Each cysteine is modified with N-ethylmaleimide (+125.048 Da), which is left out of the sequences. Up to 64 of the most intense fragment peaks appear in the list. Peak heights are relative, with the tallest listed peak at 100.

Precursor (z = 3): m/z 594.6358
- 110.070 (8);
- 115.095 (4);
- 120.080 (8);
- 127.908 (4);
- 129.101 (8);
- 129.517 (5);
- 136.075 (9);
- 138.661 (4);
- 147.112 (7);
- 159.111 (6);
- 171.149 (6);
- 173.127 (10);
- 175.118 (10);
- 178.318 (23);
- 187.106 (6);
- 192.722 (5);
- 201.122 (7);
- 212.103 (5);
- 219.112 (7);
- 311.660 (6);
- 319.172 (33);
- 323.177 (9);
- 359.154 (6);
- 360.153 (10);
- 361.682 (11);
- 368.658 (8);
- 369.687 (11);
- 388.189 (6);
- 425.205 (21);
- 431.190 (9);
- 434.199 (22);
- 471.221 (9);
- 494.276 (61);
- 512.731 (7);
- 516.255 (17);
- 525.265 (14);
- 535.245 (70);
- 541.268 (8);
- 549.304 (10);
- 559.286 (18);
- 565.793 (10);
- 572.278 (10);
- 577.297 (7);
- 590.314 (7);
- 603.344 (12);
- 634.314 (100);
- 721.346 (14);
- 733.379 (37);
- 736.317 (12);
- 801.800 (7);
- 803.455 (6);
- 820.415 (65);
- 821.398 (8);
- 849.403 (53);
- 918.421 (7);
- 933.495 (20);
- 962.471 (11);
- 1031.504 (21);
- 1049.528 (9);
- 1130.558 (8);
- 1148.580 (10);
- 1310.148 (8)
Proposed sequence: LPHNQMQISVVTDGSR, 99%
Modified residues: none
Mass error: -1.9 ppm
Share of listed intensity explained: 63%
Backbone bonds with an ion: 10 of 15
Measured neutral mass: 1780.886 Da
Peak identities: 634.31 = y6; 535.25 = y5; 820.42 = y8; 849.40 = b7; 733.38 = y7; 319.17 = y3; 434.20 = y4; 425.21 = b7^2+; 1031.50 = b9-18; 933.50 = y9; 516.26 = b9-18^2+; 525.27 = b9^2+; 721.35 = b6; 736.32 = int PHNQMQ; 962.47 = b8; 175.12 = y1; 173.13 = int IS-28; 1148.58 = b10; 565.79 = b10-18^2+; 1049.53 = b9; 110.07 = immonium H; 1130.56 = b10-18; 201.12 = int IS; 590.31 = b5; 187.11 = int SV; 159.11 = int SV-28

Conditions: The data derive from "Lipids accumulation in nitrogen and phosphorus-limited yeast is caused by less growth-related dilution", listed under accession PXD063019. Species in the dataset: Yarrowia lipolytica and Rhodotorula toruloides. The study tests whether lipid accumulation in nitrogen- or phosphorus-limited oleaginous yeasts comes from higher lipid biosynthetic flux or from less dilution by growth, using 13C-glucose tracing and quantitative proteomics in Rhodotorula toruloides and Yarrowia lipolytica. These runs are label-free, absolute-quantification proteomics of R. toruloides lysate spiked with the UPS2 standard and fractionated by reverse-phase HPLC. Conditions of this sample: strain: IFO0880; material: cells; method: label-free data-dependent acquisition, Orbitrap Fusion Lumos. Protein digestion was performed with trypsin. MS/MS fragmentation: HCD.